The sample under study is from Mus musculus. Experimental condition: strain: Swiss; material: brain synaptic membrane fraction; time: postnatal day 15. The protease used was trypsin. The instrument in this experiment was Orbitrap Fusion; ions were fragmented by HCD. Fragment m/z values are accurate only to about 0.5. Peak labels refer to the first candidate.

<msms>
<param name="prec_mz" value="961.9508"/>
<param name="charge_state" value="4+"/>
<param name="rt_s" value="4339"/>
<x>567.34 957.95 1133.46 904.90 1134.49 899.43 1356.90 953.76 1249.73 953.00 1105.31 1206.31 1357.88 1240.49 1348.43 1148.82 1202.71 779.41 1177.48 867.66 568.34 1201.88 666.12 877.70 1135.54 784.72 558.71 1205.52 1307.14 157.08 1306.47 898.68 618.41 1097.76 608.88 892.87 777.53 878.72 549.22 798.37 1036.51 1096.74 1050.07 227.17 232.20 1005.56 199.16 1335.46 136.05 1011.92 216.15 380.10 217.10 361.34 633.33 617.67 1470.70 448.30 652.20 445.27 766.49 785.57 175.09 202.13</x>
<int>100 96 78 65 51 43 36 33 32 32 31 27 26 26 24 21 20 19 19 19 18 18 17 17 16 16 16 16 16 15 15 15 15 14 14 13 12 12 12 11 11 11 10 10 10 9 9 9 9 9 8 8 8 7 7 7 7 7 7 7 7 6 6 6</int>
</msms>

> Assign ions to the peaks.
175.09 is y1; 232.20 is y2; 361.34 is y3; 448.30 is y4; 549.22 is y5; 779.41 is y7; 1036.51 is y9; 1133.46 is y10; 567.34 is y10 2+; 617.67 is y11 2+; 1348.43 is y12; 1201.88 is y33 3+; 1240.49 is b11; 1105.31 is b19 2+; 1148.82 is b20 2+; 1306.47 is b24 2+; 1356.90 is b25 2+; 904.90 is b25 3+; 157.08 is y1-H2O; 652.20 is b6-NH3; 1205.52 is b22 2+ or b33 3+; 1134.49 is y10 13C

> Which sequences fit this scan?
QLGLTRDPFPDVVRLEEQDSGGSNTPEQDDTSEGR (confident)

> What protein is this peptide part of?
Microtubule-associated serine/threonine-protein kinase 1 (Mast1, Q9R1L5), residues 327 to 361.

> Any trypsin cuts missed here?
2 in total, after R6 and R14.

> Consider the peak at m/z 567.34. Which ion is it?
Identity of m/z 567.34: y10 2+ - the last 10 residues (PEQDDTSEGR), charge 2+.

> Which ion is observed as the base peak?
Identity of m/z 567.34: y10 2+ - the last 10 residues (PEQDDTSEGR), charge 2+.